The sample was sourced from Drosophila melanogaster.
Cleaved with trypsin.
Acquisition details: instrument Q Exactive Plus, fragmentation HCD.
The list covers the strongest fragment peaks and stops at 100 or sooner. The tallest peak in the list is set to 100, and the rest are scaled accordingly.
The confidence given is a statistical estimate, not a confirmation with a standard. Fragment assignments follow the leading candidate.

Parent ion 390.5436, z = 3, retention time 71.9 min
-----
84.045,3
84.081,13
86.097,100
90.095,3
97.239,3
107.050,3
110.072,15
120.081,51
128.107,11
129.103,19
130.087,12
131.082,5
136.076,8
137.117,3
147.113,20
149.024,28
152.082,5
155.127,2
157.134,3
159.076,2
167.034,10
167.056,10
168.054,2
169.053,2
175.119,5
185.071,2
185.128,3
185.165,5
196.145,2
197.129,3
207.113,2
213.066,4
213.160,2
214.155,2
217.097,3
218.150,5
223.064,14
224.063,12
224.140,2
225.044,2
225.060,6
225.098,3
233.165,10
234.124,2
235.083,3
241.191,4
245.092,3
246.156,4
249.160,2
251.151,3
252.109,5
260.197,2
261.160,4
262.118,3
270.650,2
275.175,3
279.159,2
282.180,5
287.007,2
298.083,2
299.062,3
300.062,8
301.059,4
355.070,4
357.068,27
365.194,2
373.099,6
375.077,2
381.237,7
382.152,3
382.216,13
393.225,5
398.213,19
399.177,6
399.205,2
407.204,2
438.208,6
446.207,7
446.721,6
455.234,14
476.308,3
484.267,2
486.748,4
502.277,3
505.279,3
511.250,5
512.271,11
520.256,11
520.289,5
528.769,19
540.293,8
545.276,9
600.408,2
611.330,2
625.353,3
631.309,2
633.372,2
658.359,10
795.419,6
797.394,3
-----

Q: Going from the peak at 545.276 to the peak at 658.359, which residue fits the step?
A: Gap: 113.083 | Match: leucine or isoleucine (L/I) | Residue mass: 113.084

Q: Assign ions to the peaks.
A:
* 84.081 = imm. K-NH3
* 86.097 = imm. L/I
* 110.072 = imm. H
* 120.081 = imm. F
* 129.103 = y1-H2O
* 130.087 = y1-NH3
* 147.113 = y1
* 185.165 = int(LV-CO)
* 213.160 = int(LV)
* 218.150 = y2
* 233.165 = a2
* 234.124 = int(FN-CO)
* 251.151 = int(HL)
* 252.109 = int(NH)
* 261.160 = b2
* 262.118 = int(FN)
* 365.194 = int(NHL)
* 398.213 = y6^2+
* 399.177 = int(FNH)
* 446.207 = y3
* 446.721 = y7-NH3^2+
* 455.234 = y7^2+
* 520.256 = y8-NH3^2+
* 528.769 = y8^2+
* 545.276 = y4
* 658.359 = y5
* 795.419 = y6

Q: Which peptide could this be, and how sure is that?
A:
#1 LFNHLVC(+125.05)AK: almost certain

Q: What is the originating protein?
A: Translation initiation factor eIF2B subunit delta (eIF2Bdelta, Q9W1Q8), residues 288 to 296 (not unique: other genes encoding it, 1).

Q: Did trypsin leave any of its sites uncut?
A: It has none.

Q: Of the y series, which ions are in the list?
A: y1, y2, y3, y4, y5, y6, y7 and y8.

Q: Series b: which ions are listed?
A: b2.